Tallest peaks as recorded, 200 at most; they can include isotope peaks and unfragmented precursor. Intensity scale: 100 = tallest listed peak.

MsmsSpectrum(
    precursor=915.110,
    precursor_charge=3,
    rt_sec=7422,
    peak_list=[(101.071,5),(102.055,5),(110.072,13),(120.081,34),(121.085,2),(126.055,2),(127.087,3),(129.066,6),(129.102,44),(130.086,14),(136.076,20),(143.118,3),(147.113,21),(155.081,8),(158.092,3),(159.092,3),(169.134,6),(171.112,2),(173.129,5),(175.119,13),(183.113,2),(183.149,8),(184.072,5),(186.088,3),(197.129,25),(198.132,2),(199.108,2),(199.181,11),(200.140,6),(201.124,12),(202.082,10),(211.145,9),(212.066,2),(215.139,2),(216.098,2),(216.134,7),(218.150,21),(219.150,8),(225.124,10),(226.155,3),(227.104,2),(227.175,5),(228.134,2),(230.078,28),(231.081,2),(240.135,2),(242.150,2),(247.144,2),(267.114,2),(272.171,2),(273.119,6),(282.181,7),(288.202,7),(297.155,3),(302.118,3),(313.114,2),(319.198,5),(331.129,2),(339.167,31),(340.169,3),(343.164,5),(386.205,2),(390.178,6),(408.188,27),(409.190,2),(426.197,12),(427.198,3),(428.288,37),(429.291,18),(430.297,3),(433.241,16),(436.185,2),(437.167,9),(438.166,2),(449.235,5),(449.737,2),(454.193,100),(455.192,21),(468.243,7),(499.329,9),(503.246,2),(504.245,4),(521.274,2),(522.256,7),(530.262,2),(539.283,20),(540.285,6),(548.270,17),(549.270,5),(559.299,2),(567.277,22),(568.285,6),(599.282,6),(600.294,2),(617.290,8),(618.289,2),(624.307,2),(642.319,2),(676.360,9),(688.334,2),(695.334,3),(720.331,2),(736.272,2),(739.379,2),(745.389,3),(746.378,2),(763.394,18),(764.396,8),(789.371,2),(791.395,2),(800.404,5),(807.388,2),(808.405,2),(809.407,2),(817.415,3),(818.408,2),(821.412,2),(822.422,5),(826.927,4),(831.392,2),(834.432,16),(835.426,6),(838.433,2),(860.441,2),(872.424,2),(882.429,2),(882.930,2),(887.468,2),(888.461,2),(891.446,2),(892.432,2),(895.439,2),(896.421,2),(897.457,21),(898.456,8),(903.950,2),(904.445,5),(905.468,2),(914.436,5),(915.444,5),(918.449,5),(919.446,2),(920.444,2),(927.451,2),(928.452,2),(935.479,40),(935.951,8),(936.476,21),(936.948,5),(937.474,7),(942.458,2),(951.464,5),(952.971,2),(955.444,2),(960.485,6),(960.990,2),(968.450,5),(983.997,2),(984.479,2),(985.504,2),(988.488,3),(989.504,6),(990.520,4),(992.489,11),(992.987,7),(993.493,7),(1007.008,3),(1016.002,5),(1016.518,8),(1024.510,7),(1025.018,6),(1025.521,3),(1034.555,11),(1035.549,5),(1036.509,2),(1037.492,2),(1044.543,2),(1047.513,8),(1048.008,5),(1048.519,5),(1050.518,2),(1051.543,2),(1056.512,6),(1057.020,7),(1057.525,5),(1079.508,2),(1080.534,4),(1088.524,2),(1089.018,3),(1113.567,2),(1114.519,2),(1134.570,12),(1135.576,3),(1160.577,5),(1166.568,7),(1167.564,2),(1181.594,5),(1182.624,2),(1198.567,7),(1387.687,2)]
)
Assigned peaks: y1 +K = 147.113; y2 +A = 218.150; y3 +T = 319.198; y4 +N = 433.241; y5 +D = 548.270; y6 +K = 676.360; y7 +S = 763.394; y8 +A = 834.432; y9 +T = 935.479; y9²⁺ = 468.243; y10 +V = 1034.555; y19²⁺ = 1080.534; b2 +QI = 242.150; y1-H2O = 129.102; y1-NH3 = 130.086; y2-H2O = 200.140; y2-NH3 = 201.124; y5-H2O = 530.262; y7-H2O = 745.389; y9-NH3 = 918.449; y19-CH4SO²⁺ = 1048.519; b2-NH3 = 225.124; b3-NH3 = 339.167; b4-NH3 = 454.193; b5-NH3 = 567.277; b6-NH3 = 695.334; b9-NH3 = 1051.543; b15-NH3²⁺ = 896.421; a1 = 101.071; ND-CO internal = 202.082; NT internal = 216.098; SK internal = 216.134; FV-CO internal = 219.150; IN internal = 228.134; ND internal = 230.078; FV internal = 247.144; IND internal = 343.164; imm. F = 120.081; imm. F+i = 121.085; ND internal+i = 231.081; b3-NH3+i = 340.169; b4-NH3+i = 455.192; y5+i = 549.270; b5-NH3+i = 568.285; y7+i = 764.396; y9-NH3+i = 919.446; y9-NH3+2i = 920.444; y9+i = 936.476; y9+2i = 937.474; y10+i = 1035.549
Top hit: QINDIQLSRDMTM[Oxidation]FVTASKDNTAK - low; else QINDIQLSRDM[Oxidation]TMFVTASKDNTAK - low
Protein match: Eukaryotic translation initiation factor 3 subunit I (EIF3I, Q13347)
Position in protein: 190-213

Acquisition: Organism(s): Homo sapiens. Interleukin 1-beta stimulated fibroblasts fractionated into nuclear proteins; bottom-up digestion, data-dependent LC-MS/MS on a Q Exactive Orbitrap, MaxQuant label-free quantification. The sample: material: fibroblast cells; treatment: interleukin 1-beta; extract: nuclear protein fraction; method: data-dependent LC-MS/MS, Q Exactive, label-free. The proteins had been digested by trypsin. The experiment used HCD for fragmentation.